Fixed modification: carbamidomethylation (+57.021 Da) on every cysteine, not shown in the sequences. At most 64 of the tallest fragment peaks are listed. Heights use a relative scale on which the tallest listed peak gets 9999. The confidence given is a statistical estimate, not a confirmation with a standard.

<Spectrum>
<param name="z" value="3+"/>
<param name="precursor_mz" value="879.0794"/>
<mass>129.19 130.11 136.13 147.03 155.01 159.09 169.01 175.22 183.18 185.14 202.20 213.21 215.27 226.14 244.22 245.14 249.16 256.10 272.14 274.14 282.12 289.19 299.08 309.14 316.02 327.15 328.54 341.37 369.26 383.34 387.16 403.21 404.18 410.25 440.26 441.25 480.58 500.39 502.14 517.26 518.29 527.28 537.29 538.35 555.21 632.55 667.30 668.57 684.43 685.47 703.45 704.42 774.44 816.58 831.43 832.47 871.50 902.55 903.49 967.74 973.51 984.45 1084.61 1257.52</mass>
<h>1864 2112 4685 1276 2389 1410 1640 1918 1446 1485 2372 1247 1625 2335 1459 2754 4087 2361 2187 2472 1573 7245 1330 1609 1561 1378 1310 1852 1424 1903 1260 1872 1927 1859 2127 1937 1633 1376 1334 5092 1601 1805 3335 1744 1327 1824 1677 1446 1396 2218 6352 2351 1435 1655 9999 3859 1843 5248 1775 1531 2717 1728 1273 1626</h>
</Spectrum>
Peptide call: YIPGATMGTSPALTGDEAAGAADLDNR
Estimated probability: 0.90
Formula: C110H175N31O42S
Theoretical neutral mass: 2634.2232 Da
Precursor mass error: -2.6 ppm
Explained intensity: 45%
Backbone bonds with an ion: 9 of 26
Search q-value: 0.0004
Protein: Insulin receptor substrate 1 (Irs1, P35570)
Location: 489-515
Observed mass: 2634.216 Da
Residues the ladder does not order: Y1-E17, A22-D23
Peak labels: 831.43: y8 | 289.19: y2 | 703.45: y6 | 902.55: y9 | 517.26: y4 | 136.13: immonium Y | 249.16: a2 | 832.47: y8 iso1 | 973.51: y10 | 704.42: y6 iso1 | 272.14: y2-NH3 | 404.18: y3 | 175.22: y1 | 903.49: y9 iso1 | 1257.52: y13-NH3 | 518.29: y4 iso1 | 774.44: y7 | 387.16: y3-NH3

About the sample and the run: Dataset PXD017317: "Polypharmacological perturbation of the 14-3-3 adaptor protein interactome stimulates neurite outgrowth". Material from Rattus norvegicus was analysed. Sample conditions: material: cortical neuron lysate; time: 7 days in vitro; extract: GST-14-3-3 epsilon pull-down. Digested with trypsin. Spectrometer: Orbitrap Fusion. MS2 resolution: low (0.5 m/z tolerance).